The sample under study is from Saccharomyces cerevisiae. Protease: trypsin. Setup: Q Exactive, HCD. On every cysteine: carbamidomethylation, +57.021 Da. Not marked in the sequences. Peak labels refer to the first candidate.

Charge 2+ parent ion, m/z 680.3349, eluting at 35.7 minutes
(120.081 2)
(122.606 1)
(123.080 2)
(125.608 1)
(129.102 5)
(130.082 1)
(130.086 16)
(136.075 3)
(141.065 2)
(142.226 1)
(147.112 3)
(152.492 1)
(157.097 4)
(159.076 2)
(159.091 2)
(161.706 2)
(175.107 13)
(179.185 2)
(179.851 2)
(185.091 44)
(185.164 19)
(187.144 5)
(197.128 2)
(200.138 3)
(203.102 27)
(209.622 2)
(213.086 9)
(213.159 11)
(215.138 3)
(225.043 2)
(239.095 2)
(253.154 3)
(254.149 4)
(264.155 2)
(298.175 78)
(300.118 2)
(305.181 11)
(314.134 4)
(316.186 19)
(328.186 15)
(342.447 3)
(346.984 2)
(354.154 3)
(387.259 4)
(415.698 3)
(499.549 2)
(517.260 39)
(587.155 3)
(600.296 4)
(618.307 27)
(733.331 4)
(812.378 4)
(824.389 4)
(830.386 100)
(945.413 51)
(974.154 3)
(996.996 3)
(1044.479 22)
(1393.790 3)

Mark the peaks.
y(8) at 830.386 | b(3)-H2O at 298.175 | y(9) at 945.413 | b(2)-H2O at 185.091 | y(5) at 517.260 | y(6) at 618.307 | b(2) at 203.102 | y(10) at 1044.479 | b(3) at 316.186 | internal LV-CO at 185.164 | y(1)-NH3 at 130.086 | internal LVD at 328.186 | a(2) at 175.107 | y(3) at 305.181 | internal LV at 213.159 | internal DP at 213.086 | y(1)-H2O at 129.102 | internal TL-CO at 187.144 | internal PDT at 314.134 | y(8)-H2O at 812.378 | y(6)-H2O at 600.296 | y(7) at 733.331 | internal TL at 215.138 | y(2)-H2O at 200.138 | y(1) at 147.112 | y(8) 2+ at 415.698 | internal PDS at 300.118 | internal SA-H2O at 141.065 | internal SA at 159.076 | internal TL-H2O at 197.128

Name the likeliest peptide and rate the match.
  TTLVDPDTPDSAK (confident, 99%)

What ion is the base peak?
m/z 830.386 represents y(8), namely the last 8 residues (PDTPDSAK), charge 1+.